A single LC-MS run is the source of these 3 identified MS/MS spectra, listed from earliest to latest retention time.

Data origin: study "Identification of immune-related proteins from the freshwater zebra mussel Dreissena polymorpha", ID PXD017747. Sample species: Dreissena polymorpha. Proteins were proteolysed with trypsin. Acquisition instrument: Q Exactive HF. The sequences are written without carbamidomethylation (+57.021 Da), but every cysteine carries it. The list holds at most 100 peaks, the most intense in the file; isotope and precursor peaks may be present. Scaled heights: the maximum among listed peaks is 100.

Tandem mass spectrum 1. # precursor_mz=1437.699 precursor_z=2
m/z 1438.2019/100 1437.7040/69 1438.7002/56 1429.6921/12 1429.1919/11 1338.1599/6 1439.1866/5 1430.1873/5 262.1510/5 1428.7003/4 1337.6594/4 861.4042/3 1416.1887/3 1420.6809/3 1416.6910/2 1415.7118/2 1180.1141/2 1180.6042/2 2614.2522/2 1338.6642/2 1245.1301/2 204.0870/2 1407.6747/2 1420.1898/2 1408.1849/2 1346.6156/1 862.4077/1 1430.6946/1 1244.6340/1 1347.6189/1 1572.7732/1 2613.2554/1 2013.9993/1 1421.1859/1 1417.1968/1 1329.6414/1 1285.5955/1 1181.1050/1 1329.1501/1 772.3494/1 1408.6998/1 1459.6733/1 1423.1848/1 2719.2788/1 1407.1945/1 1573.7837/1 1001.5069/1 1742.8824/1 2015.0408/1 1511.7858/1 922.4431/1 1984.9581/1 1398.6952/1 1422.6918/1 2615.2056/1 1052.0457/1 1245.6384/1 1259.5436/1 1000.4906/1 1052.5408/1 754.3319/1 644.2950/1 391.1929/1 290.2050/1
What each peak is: 262.1510 y2, 391.1929 y3, 861.4042 y8, 1001.5069 y18^2, 1052.0457 y19^2, 1180.1141 y21^2, 1244.6340 y22^2, 1337.6594 y24^2, 644.2950 b6, 772.3494 b7, 1285.5955 b12, 1398.6952 b13, 1511.7858 b14, 2013.9993 b18, 2613.2554 b24, 1000.4906 y9-17, 1346.6156 y12-17, 1459.6733 y13-17, 1572.7732 y14-17, 1742.8824 y16-17, 1984.9581 y18-17, 1329.1501 y24-17^2, 754.3319 b7-18, 1428.7003 prec-18^2, 1429.1919 prec-17^2, 1437.7040 prec^2, 862.4077 y8 13C, 1052.5408 y19^2 13C, 1245.1301 y22^2 13C, 1245.6384 y22^2 13C2, 1329.6414 y24-17^2 13C, 1338.1599 y24^2 13C, 1338.6642 y24^2 13C2, 1347.6189 y12-17 13C, 1429.6921 prec-17^2 13C, 1430.1873 prec-17^2 13C2, 1430.6946 prec-17^2 13C3, 1438.2019 prec^2 13C, 1438.7002 prec^2 13C2, 1573.7837 y14-17 13C, 2614.2522 b24 13C
Candidate sequences:
1) AEGEEKQTNQAVLISMQRPGSQTESR, probability 90%
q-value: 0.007

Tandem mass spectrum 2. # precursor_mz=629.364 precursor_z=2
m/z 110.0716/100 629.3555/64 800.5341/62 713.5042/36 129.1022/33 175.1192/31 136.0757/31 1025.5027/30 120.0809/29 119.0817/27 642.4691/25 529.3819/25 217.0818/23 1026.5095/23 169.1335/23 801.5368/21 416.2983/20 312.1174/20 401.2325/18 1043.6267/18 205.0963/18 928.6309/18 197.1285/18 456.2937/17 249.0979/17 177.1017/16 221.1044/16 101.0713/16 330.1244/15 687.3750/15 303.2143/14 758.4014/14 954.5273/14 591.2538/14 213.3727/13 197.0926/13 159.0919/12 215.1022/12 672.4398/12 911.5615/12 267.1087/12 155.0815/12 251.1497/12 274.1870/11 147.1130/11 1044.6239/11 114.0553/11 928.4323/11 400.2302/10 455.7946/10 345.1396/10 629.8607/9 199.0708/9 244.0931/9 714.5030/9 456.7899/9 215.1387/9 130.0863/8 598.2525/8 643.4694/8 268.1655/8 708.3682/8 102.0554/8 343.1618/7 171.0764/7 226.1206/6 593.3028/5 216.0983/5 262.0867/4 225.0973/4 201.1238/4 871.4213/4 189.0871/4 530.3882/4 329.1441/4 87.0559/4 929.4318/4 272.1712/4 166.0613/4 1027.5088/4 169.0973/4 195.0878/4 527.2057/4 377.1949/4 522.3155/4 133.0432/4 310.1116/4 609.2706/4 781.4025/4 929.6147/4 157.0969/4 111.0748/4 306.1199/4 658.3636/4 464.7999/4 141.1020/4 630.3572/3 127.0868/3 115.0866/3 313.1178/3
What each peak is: 147.1130 y1, 303.2143 y2, 416.2983 y3, 529.3819 y4, 642.4691 y5, 713.5042 y6, 800.5341 y7, 464.7999 y8^2, 1043.6267 y9, 522.3155 y9^2, 114.0553 b1, 215.1022 b2, 129.1022 y1-18, 130.0863 y1-17, 911.5615 y8-17, 455.7946 y8-18^2, 456.2937 y8-17^2, 197.0926 b2-18, 312.1174 b3-18, 527.2057 b5-18, 598.2525 b6-18, 345.1396 int TDQ, 101.0713 Imm-Q, 313.1178 b3-18 13C, 530.3882 y4 13C, 643.4694 y5 13C, 714.5030 y6 13C, 801.5368 y7 13C, 1044.6239 y9 13C
Candidate sequences:
1) (ac)-ATDQSALLLRK, probability 99%
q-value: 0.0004

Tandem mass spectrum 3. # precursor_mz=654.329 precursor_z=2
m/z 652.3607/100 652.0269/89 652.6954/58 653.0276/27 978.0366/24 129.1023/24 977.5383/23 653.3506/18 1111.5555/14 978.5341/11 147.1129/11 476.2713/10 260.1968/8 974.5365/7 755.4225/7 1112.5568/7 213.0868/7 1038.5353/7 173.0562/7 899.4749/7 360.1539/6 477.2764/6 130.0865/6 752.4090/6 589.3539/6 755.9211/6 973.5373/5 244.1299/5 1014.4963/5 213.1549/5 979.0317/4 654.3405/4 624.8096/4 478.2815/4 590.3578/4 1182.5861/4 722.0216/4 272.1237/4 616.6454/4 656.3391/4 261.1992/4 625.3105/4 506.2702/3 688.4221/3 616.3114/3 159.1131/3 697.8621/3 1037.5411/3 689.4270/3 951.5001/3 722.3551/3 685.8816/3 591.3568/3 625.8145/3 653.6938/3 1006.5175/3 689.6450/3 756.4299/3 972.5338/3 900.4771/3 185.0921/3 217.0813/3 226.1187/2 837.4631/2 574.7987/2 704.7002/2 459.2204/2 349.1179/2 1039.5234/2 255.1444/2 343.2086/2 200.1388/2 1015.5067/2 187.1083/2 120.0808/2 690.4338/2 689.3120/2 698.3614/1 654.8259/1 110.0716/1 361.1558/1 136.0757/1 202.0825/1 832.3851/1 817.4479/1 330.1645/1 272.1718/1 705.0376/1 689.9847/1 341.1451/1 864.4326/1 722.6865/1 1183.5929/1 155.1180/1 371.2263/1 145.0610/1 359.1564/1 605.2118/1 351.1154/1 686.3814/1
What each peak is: 147.1129 y1, 260.1968 y2, 476.2713 y4, 589.3539 y5, 688.4221 y6, 173.0562 b2, 272.1237 b3, 359.1564 b4, 832.3851 b8, 129.1023 y1-18, 130.0865 y1-17, 371.2263 y3-18, 817.4479 y7-18, 972.5338 y9-64, 341.1451 b4-18, 145.0610 a2, 244.1299 a3, 477.2764 y4 13C, 590.3578 y5 13C, 591.3568 y5 13C2, 689.4270 y6 13C, 690.4338 y6 13C2
Candidate sequences:
1) DGVSNM(ox)VISEIK, probability 90%
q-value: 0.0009